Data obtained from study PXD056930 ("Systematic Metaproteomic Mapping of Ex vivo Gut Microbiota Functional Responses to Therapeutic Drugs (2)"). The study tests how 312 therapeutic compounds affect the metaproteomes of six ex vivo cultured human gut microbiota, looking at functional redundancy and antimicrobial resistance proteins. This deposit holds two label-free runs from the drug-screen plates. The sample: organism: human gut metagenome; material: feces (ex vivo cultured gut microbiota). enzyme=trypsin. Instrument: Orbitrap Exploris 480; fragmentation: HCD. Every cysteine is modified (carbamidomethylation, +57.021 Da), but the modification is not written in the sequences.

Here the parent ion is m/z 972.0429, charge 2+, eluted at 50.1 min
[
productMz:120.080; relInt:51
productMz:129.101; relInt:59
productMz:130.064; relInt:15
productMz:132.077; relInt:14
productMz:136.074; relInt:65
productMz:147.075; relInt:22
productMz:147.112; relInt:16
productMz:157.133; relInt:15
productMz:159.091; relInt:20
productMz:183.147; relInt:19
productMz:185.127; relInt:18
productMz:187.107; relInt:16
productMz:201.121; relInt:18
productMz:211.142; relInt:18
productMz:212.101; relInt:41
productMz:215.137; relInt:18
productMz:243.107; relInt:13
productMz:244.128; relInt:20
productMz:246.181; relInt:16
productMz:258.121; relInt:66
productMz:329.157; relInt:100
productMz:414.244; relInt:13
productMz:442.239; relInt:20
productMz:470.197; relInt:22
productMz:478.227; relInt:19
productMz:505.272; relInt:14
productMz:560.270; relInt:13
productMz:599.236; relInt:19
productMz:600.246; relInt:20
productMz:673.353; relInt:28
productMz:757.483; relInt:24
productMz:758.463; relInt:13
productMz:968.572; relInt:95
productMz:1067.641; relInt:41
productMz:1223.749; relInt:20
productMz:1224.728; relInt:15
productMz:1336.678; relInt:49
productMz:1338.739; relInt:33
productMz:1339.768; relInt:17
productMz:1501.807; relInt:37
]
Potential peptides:
- AWAIYDGVVPNPTITVVK [good]
PTMs: none
Formula: C92H143N21O25
Monoisotopic mass: 1942.0564 Da
Error: +7.6 ppm
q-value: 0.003
Measured neutral mass: 1942.071 Da
Order not fixed by the main ion series: A1-W2, G7-V8, P10-N11, P12-V16
Identified fragments: 129.101 y1-H2O, 136.074 Imm-Y, 147.112 y1, 157.133 internal AI-CO, 159.091 Imm-W, 185.127 internal AI, 201.121 internal TV, 212.101 internal PN, 215.137 internal TI, 246.181 y2, 258.121 b2, 329.157 b3, 414.244 a4, 442.239 b4, 757.483 y7, 968.572 y9, 1067.641 y10, 1223.749 y12, 1338.739 y13, 1501.807 y14